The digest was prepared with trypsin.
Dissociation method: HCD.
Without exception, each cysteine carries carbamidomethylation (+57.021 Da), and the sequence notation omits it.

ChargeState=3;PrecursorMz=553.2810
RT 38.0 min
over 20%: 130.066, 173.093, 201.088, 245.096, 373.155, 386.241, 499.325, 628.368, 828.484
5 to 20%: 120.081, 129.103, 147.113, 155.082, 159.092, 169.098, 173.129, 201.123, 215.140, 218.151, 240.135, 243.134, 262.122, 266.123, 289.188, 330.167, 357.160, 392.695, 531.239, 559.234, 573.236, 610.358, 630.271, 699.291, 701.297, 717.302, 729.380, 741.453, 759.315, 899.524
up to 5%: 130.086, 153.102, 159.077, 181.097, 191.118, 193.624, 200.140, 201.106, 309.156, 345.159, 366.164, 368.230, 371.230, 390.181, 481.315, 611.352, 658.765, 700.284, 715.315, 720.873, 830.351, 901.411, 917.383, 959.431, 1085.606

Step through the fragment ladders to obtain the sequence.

The precursor appears at m/z 553.2810 with charge 3+; its neutral mass is 1656.821 Da.

y ladder (C-terminus first), start = water + proton (19.018):
y1 147.113: +128.095 = K
y2 218.151: +71.038 = A
y3 289.188: +71.037 = A
y4 386.241: +97.053 = P
y5 499.325: +113.084 = L/I
y6 628.368: +129.043 = E
y7 741.453: +113.085 = L/I
y8 828.484: +87.031 = S
y9 899.524: +71.040 = A
y10 1085.606: +186.082 = W
Last y ion to whole peptide (MH+): 572.22 = an open gap

b ladder (N-terminus first), start = proton (1.007):
b2 201.088: +200.081 = a gap (could be A + E, in either order)
b 573.236: +372.148 = maybe W + W
b 759.315: +186.079 = W
b 830.351: +71.036 = A
b 917.383: +87.032 = S

These singly charged ions give only part of the sequence: {200.081}{372.148}WASLELPAAK. L stands for leucine or isoleucine, which have the same mass.

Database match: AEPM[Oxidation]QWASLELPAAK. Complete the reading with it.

200.081 Da is AE, whose residues add up to 200.080.
372.148 Da is PM[Oxidation]Q, whose residues add up to 372.147.
The whole peptide comes to 1656.818 Da, against 1656.821 measured.

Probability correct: 99%
Explained peaks:
129.10  y1-H2O
130.09  y1-NH3
147.11  y1
159.08  AS internal
159.09  imm(W)
169.10  PA internal
173.09  a2
193.62  y4²⁺
200.14  y2-H2O
201.09  b2
201.12  y2-NH3
215.14  LE-CO internal
218.15  y2
240.14  PAA internal
243.13  LE internal
245.10  PM[Oxidation] internal
289.19  y3
330.17  SLE internal
345.16  WAS internal
368.23  y4-H2O
371.23  y7²⁺
373.16  PM[Oxidation]Q internal
386.24  y4
499.33  y5
559.23  PM[Oxidation]QW internal
573.24  b5
610.36  y6-H2O
628.37  y6
630.27  PM[Oxidation]QWA internal
717.30  PM[Oxidation]QWAS internal
729.38  y13²⁺
741.45  y7
759.32  b6
828.48  y8
830.35  b7
899.52  y9
917.38  b8
1085.61  y10